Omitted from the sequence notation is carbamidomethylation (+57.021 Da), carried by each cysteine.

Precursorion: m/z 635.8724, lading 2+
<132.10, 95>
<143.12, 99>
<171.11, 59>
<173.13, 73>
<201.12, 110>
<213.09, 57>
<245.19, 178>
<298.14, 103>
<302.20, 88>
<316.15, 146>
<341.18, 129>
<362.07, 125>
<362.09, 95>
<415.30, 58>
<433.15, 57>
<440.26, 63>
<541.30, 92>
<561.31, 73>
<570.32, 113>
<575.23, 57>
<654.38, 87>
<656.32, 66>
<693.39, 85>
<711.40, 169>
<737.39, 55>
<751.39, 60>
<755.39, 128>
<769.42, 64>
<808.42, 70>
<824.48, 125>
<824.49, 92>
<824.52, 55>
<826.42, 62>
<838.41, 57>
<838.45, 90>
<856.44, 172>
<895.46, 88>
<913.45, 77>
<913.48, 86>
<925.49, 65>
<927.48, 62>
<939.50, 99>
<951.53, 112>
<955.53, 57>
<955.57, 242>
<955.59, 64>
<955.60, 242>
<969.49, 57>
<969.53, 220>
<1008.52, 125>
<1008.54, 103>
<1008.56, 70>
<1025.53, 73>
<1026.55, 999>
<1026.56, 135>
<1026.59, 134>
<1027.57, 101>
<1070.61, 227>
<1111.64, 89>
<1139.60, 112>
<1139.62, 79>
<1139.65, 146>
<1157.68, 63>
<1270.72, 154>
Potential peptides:
1. LSDPDKVTIGLL, probability 0.99
Monoisotopic mass: 1269.7180 Da | Explained intensity: 56% | Protein's organism: Homo sapiens | Measured neutral mass: 1269.730 Da
Peak annotations:
<132.10, 95> y_1
<143.12, 99> internal IG-CO
<171.11, 59> internal IG
<173.13, 73> a_2
<201.12, 110> b_2
<213.09, 57> ?
<245.19, 178> y_2
<298.14, 103> b_3-H2O
<302.20, 88> y_3
<316.15, 146> b_3
<341.18, 129> internal PDK
<362.07, 125> ?
<362.09, 95> ?
<415.30, 58> y_4
<433.15, 57> ?
<440.26, 63> internal PDKV
<541.30, 92> internal PDKVT
<561.31, 73> b_11-H2O++
<570.32, 113> b_11++
<575.23, 57> ?
<654.38, 87> internal PDKVTI
<656.32, 66> b_6
<693.39, 85> ?
<711.40, 169> ?
<737.39, 55> b_7-H2O
<751.39, 60> ?
<755.39, 128> b_7
<769.42, 64> ?
<808.42, 70> ?
<824.48, 125> ?
<824.49, 92> ?
<824.52, 55> ?
<826.42, 62> ?
<838.41, 57> b_8-H2O
<838.45, 90> ?
<856.44, 172> b_8
<895.46, 88> ?
<913.45, 77> ?
<913.48, 86> ?
<925.49, 65> ?
<927.48, 62> ?
<939.50, 99> ?
<951.53, 112> b_9-H2O
<955.53, 57> ?
<955.57, 242> ?
<955.59, 64> y_9
<955.60, 242> ?
<969.49, 57> ?
<969.53, 220> b_9
<1008.52, 125> ?
<1008.54, 103> b_10-H2O
<1008.56, 70> ?
<1025.53, 73> ?
<1026.55, 999> b_10
<1026.56, 135> ?
<1026.59, 134> ?
<1027.57, 101> ?
<1070.61, 227> y_10
<1111.64, 89> a_11
<1139.60, 112> ?
<1139.62, 79> b_11
<1139.65, 146> ?
<1157.68, 63> y_11
<1270.72, 154> p

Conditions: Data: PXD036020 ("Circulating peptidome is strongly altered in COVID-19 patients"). The sample material stems from Homo sapiens. Plasma peptides enriched on QAE Sephadex A-25 anion exchange resin, eluted with 0.5% formic acid, heat-desorbed at 60 °C, C18 SPE desalted; reversed-phase C18 LC-MS/MS in positive ion mode. Recorded for this sample: material: citrate plasma; extract: peptides (anion exchange enrichment, C18 SPE); clinical group: severe COVID-19. Proteolytic digestion was not part of the sample preparation. Recorded on Q Exactive Plus.